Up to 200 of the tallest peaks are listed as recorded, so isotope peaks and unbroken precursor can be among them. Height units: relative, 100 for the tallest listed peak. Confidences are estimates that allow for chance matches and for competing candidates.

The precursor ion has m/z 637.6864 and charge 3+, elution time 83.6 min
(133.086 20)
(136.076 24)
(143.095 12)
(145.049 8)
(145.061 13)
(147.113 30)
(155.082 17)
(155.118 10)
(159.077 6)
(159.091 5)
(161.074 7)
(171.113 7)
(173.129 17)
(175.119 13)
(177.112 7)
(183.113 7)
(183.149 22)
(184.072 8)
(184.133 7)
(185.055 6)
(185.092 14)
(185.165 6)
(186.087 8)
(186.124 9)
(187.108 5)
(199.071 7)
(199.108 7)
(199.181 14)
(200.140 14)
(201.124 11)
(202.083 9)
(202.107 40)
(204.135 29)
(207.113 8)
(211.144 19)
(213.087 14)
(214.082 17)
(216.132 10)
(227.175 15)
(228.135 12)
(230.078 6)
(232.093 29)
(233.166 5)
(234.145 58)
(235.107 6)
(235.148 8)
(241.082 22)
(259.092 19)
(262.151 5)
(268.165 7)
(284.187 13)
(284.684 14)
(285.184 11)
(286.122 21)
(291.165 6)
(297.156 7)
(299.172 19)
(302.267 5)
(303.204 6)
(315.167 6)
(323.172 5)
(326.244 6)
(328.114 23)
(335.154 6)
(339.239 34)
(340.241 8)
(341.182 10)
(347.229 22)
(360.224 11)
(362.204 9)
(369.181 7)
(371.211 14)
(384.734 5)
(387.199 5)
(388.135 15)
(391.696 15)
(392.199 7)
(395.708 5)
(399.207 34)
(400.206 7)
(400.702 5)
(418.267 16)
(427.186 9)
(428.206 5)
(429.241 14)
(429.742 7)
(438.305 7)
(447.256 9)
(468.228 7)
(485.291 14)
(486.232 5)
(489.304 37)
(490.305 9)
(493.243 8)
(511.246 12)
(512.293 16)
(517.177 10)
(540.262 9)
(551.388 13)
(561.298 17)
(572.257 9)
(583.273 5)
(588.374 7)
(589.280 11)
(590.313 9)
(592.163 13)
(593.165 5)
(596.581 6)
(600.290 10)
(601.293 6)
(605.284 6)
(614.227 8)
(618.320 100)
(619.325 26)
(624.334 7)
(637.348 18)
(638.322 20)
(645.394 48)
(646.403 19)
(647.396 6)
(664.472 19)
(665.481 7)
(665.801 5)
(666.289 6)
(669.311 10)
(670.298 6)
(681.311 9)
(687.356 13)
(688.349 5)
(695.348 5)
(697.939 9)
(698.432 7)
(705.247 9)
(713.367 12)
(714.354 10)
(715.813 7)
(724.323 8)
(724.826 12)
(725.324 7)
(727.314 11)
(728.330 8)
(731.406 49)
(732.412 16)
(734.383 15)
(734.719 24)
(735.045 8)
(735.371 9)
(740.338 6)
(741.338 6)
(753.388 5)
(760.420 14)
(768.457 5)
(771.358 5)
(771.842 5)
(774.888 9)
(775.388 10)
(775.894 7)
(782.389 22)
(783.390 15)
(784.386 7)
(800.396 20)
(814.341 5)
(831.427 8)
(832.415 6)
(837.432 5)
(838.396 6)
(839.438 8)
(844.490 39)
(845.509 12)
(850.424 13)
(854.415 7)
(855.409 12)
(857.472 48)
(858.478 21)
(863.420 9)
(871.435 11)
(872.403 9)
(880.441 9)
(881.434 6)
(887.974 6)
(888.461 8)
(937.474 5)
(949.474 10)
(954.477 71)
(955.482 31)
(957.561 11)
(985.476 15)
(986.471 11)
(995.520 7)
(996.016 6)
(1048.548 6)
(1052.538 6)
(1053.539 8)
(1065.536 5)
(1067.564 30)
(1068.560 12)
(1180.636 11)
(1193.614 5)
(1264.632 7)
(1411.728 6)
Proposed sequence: [Acetyl]-SEEEPLKVILLGNSGVGK [99%]
Mods: acetylation on the N-terminus
Chemical formula: C84H143N21O29
Calculated monoisotopic mass: 1910.0361 Da
Precursor error: +0.7 ppm
Bond coverage: 16 of 17
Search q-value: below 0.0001
Protein's organism: Ectocarpus siliculosus
Fragment annotation:
147.11,y1
186.12,y2-18
187.11,y2-17
204.14,y2
241.08,b2-18
259.09,b2
303.20,y3
326.24,VIL internal
339.24,PLK internal
340.24,PLK internal isotope
360.22,y4
388.14,b3
428.21,b7(2+)
429.24,y5-18
438.31,PLKV internal
447.26,y5
517.18,b4
551.39,PLKVI internal
561.30,y6
614.23,b5
618.32,y7
619.33,y7 isotope
664.47,PLKVIL internal
665.48,PLKVIL internal isotope
697.94,y14(2+)
727.31,b6
731.41,y8
732.41,y8 isotope
844.49,y9
855.41,b7
954.48,b8
955.48,b8 isotope
1067.56,b9
1068.56,b9 isotope
1180.64,b10
Likely interfering peptide: SGSLPDDVLLHFAGAGKEIFEASGK/4 at m/z 637.08, with b2 145.06, b3 232.09, y3 291.17, y4 362.20, y8 880.44, y12 1193.61, y14 1411.73

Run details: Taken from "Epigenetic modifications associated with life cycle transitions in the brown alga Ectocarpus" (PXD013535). Derived from Ectocarpus siliculosus. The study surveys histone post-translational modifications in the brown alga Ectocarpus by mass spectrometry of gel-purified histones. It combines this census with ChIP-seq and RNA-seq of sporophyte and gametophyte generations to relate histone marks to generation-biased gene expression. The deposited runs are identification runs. Cleavage enzyme: trypsin. Note that the data were acquired on Q Exactive HF-X with HCD fragmentation.